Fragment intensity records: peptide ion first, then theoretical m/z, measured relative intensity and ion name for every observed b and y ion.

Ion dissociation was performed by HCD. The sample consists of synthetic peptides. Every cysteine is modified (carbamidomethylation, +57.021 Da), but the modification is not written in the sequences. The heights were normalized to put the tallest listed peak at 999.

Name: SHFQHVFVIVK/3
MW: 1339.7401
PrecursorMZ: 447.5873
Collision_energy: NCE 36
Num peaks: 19
147.113 705 y1
225.098 999 b2
246.181 501 y2
319.146 606 b5^2
359.265 202 y3
368.680 868 b6^2
372.167 403 b3
421.268 61 y7^2
442.214 478 b7^2
458.334 130 y4
491.748 80 b8^2
500.225 432 b4
605.402 238 y5
637.284 678 b5
704.471 58 y6
736.353 312 b6
841.529 26 y7
883.421 244 b7
982.489 104 b8

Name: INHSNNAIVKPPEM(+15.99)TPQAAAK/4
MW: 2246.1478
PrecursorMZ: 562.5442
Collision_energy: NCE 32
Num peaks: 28
147.113 67 y1
218.150 36 y2
228.134 6 b2
289.187 27 y3
293.171 71 y6^2
340.659 94 b6^2
360.224 42 y4
365.193 39 b3
376.178 77 b7^2
488.283 8 y5
530.261 44 y10^2
566.268 34 b5
578.787 999 y11^2
585.336 219 y6
642.834 173 y12^2
680.311 145 b6
686.383 44 y7
692.369 174 y13^2
707.875 43 b13^2
748.911 129 y14^2
751.348 251 b7
781.393 23 b14^2
784.429 21 y15^2
833.419 12 y8
864.432 25 b8
963.501 13 b9
1059.514 53 y10
1156.567 200 y11

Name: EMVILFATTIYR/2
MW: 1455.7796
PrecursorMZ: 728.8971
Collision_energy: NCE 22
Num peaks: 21
175.119 33 y1
261.090 273 b2
338.182 102 y2
360.159 429 b3
451.266 70 y3
473.243 343 b4
492.779 16 y8^2
549.321 31 y9^2
552.314 125 y4
586.327 250 b5
598.856 36 y10^2
653.362 272 y5
724.399 500 y6
733.395 111 b6
804.432 65 b7
871.467 999 y7
905.480 28 b8
984.551 678 y8
1006.528 5 b9
1097.635 374 y9
1196.704 110 y10

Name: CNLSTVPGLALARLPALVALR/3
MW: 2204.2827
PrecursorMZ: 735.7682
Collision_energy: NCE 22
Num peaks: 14
275.081 373 b2
388.165 383 b3
475.197 114 b4
576.245 27 b5
596.898 20 y11^2
632.417 18 y12^2
675.313 72 b6
733.911 31 b14^2
765.996 999 y15^2
815.530 258 y16^2
866.054 435 y17^2
909.570 952 y18^2
966.112 395 y19^2
1023.133 27 y20^2

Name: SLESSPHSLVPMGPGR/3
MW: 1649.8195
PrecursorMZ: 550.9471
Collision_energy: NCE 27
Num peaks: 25
175.119 31 y1
201.123 339 b2
307.658 430 y6^2
329.193 18 y3
330.166 46 b3
357.192 29 y7^2
386.215 136 y4
413.190 17 b8^2
469.733 37 b9^2
517.255 88 y5
525.779 61 y10^2
574.306 207 y11^2
614.308 679 y6
617.822 54 y12^2
661.338 280 y13^2
661.824 160 b13^2
713.376 107 y7
725.859 999 y14^2
738.342 51 b7
782.401 20 y15^2
826.460 65 y8
913.492 102 y9
938.458 73 b9
1037.526 150 b10
1050.551 23 y10

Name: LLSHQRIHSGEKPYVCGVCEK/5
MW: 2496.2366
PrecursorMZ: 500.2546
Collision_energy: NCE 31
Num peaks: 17
147.113 461 y1
227.175 274 b2
276.155 112 y2
358.205 72 b9^3
376.657 187 y6^2
436.186 999 y3
535.254 194 y4
549.630 196 b14^3
556.249 155 y9^2
582.653 269 b15^3
592.276 957 y5
640.314 190 y16^3
683.000 333 y17^3
728.686 194 y18^3
752.307 724 y6
756.845 161 y13^2
851.375 125 y7

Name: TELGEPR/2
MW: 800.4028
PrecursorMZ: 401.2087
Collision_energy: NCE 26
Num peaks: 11
175.119 28 y1
231.098 587 b2
272.172 245 y2
286.164 41 y5^2
344.182 34 b3
350.685 4 y6^2
401.214 158 y3
458.236 412 y4
530.246 4 b5
571.320 999 y5
700.362 64 y6

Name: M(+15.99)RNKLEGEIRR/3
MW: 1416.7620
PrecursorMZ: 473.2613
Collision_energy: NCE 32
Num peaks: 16
175.119 856 y1
222.656 860 y3^2
315.688 999 y5^2
330.187 106 b5^2
331.220 44 y2
380.209 116 y6^2
436.751 177 y7^2
444.304 67 y3
500.799 96 y8^2
546.282 107 b4
557.820 339 y9^2
622.332 186 b10^2
630.368 151 y5
759.411 82 y6
788.408 114 b6
974.472 67 b8

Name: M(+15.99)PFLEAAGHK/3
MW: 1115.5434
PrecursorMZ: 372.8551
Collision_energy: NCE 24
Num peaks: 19
147.113 179 y1
171.100 60 y3^2
206.619 292 y4^2
242.137 497 y5^2
245.095 270 b2
284.172 126 y2
341.193 713 y3
363.201 258 y7^2
392.164 297 b3
412.230 999 y4
436.735 100 y8^2
483.267 915 y5
485.261 408 y9^2
505.248 438 b4
612.310 260 y6
634.291 330 b5
705.328 161 b6
725.394 179 y7
872.462 43 y8

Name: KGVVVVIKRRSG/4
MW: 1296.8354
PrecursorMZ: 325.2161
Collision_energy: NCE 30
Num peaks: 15
163.071 7 y2
186.124 34 b2
239.489 8 y6^3
285.192 195 b3
302.188 58 y5^2
319.172 20 y3
327.231 20 b9^3
358.730 421 y6^2
384.261 286 b4
408.264 999 y7^2
457.798 471 y8^2
483.329 42 b5
507.333 74 y9^2
603.369 9 y5
716.453 11 y6

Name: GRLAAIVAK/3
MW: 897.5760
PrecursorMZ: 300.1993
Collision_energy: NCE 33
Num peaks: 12
147.113 999 y1
159.113 32 y3^2
214.130 530 b2
218.150 946 y2
317.218 405 y3
327.214 289 b3
341.224 44 b7^2
398.251 638 b4
430.302 89 y4
469.288 940 b5
501.340 26 y5
582.372 72 b6